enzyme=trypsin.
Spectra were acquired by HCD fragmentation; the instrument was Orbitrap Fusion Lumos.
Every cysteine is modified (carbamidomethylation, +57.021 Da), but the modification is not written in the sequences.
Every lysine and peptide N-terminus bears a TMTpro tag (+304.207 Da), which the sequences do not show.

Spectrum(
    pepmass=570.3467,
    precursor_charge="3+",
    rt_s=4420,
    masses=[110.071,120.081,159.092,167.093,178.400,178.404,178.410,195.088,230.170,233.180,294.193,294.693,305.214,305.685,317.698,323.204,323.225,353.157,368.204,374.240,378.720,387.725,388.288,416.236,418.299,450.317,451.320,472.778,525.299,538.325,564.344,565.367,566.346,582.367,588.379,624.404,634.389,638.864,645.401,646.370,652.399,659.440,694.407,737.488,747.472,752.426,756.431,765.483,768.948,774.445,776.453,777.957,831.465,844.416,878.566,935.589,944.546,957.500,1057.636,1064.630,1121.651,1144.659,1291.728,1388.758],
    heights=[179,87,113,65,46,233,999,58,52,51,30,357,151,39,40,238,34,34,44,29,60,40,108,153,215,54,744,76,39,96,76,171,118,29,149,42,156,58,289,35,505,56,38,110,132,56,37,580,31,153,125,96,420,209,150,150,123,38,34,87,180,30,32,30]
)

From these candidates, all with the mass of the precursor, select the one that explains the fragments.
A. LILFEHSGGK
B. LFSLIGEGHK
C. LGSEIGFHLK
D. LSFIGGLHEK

B

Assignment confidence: confident, 99%
Labelled peaks:
110.071,H immonium
120.081,F immonium
167.093,int GH-CO
195.088,int GH
294.693,y(2)^2+
305.214,cleaved tag
323.204,y(3)^2+
378.720,y(4)-H2O^2+
387.725,y(4)^2+
416.236,y(5)^2+
418.299,b(1)
451.320,y(1)
472.778,y(6)^2+
564.344,prec-H2O^3+
565.367,b(2)
588.379,y(2)
624.404,a(3)
634.389,b(3)-H2O
645.401,y(3)
646.370,y(9)^2+
652.399,b(3)
737.488,a(4)
747.472,b(4)-H2O
756.431,y(4)-H2O
765.483,b(4)
774.445,y(4)
831.465,y(5)
878.566,b(5)
935.589,b(6)
944.546,y(6)
1057.636,y(7)
1064.630,b(7)
1121.651,b(8)
1144.659,y(8)
1291.728,y(9)